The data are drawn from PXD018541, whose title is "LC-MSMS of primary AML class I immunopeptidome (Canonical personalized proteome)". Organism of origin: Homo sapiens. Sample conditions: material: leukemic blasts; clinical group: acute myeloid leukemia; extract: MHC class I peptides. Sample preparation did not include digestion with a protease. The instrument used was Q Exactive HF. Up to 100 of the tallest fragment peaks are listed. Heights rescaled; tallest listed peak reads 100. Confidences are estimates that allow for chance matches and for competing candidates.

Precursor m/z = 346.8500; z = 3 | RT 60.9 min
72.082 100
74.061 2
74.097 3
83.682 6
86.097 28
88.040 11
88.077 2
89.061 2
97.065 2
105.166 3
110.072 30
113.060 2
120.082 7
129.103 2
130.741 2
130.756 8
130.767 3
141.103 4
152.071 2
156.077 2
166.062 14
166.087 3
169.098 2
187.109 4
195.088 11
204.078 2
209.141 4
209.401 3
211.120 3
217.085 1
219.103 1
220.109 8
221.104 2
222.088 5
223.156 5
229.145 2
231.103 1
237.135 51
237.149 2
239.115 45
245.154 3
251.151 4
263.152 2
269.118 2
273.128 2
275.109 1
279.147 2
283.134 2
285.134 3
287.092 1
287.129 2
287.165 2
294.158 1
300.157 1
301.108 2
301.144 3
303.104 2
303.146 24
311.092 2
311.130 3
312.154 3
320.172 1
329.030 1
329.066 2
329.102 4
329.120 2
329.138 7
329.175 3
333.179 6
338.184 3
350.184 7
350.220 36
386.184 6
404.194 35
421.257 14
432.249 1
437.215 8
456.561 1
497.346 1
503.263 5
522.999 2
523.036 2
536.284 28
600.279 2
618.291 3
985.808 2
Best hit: VHIADVTHF
Confidence: near certain
Other contenders: none close
Modifications: none
Chemical formula: C48H71N13O13
Mass error: -1.2 ppm
Explained intensity: 73%
Bonds covered: 7 of 8
Protein: DIS3-like exonuclease 1 (DIS3L, Q8TF46)
Precursor neutral mass: 1037.528 Da
Order not shown by the fragments: V1-H2
Assigned peaks:
m/z 72.082: Imm-V
m/z 74.061: Imm-T
m/z 86.097: Imm-L/I
m/z 88.040: Imm-D
m/z 110.072: Imm-H
m/z 120.082: Imm-F
m/z 166.087: y1
m/z 209.141: a2
m/z 211.120: int. TH-CO
m/z 221.104: int. TH-H2O
m/z 223.156: int. HI-CO
m/z 237.135: b2
m/z 239.115: int. TH
m/z 251.151: int. HI
m/z 285.134: y2-H2O
m/z 300.157: int. IAD
m/z 303.146: y2
m/z 320.172: int. VTH-H2O
m/z 338.184: int. VTH
m/z 350.220: b3
m/z 386.184: y3-H2O
m/z 404.194: y3
m/z 421.257: b4
m/z 437.215: int. HIAD
m/z 503.263: y4
m/z 536.284: b5
m/z 600.279: y5-H2O
m/z 618.291: y5